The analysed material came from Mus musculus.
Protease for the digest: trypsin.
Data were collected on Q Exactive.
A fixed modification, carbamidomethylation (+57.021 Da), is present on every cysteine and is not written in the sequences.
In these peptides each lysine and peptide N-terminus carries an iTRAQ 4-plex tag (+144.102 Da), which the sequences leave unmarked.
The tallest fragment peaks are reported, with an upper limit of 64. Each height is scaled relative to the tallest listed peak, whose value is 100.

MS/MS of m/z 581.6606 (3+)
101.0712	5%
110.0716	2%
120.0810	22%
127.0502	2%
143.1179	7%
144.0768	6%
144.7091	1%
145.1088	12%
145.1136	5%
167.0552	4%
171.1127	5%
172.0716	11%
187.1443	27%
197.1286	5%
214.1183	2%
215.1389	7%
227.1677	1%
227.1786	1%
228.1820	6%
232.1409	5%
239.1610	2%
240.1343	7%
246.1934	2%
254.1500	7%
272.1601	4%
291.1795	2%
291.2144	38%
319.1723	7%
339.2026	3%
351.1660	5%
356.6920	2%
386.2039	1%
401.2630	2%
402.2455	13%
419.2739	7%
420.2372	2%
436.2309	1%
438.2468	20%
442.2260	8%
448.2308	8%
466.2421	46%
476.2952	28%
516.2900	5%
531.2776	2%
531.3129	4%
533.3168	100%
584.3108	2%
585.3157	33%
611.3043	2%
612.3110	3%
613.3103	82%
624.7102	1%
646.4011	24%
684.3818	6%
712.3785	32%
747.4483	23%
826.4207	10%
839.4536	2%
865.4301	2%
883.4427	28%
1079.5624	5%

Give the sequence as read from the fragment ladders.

The precursor sits at m/z 581.6606 with charge 3+, so the neutral mass is 1741.960 Da.

In the y series, reading runs from the C-terminus and begins at water plus a proton (19.018):
y1 291.2144: +272.1966 = K(+144.10)
y2 419.2739: +128.0595 = Q
y3 476.2952: +57.0213 = G
y4 533.3168: +57.0216 = G
y5 646.4011: +113.0843 = L/I
y6 747.4483: +101.0472 = T
From the final y ion to the full peptide (MH+): 995.52 = residues left unassigned

Here is the b series, read from the N-terminus and starting from a proton (1.007):
b1 232.1409: +231.1336 = S with the terminal +144.10
b2 319.1723: +87.0314 = S
b3 466.2421: +147.0698 = F
b4 613.3103: +147.0682 = F
b5 712.3785: +99.0682 = V
b6 826.4207: +114.0422 = N
b7 883.4427: +57.0220 = G

Joining the ladders at b 883.4427 and y 747.4483: 113.08 = L/I

Sequence matched: SSFFVNGLTLGGQK (theoretical mass 1741.961 Da). The mass differences alone cannot distinguish L from I.

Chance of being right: 99%
Identified fragments: 533.3168 [y4]; 613.3103 [b4]; 466.2421 [b3]; 291.2144 [y1]; 585.3157 [a4]; 712.3785 [b5]; 883.4427 [b7]; 476.2952 [y3]; 187.1443 [internal-LT-CO]; 646.4011 [y5]; 747.4483 [y6]; 120.0810 [imm(F)]; 438.2468 [a3]; 402.2455 [y2-NH3]; 145.1088 [whole tag]; 172.0716 [internal-NG]; 826.4207 [b6]; 448.2308 [b3-H2O]; 215.1389 [internal-LT]; 254.1500 [internal-GLT-H2O]; 143.1179 [internal-GL-CO]; 319.1723 [b2]; 419.2739 [y2]; 684.3818 [a5]; 144.0768 [internal-NG-CO]; 516.2900 [y4-NH3]; 232.1409 [b1]; 101.0712 [imm(Q)]; 1079.5624 [b9-H2O]; 197.1286 [internal-LT-H2O]; 171.1127 [internal-GL]; 272.1601 [internal-GLT]; 401.2630 [y2-H2O]; 865.4301 [b7-H2O]; 214.1183 [internal-VN]; 291.1795 [a2]; 386.2039 [internal-NGLT]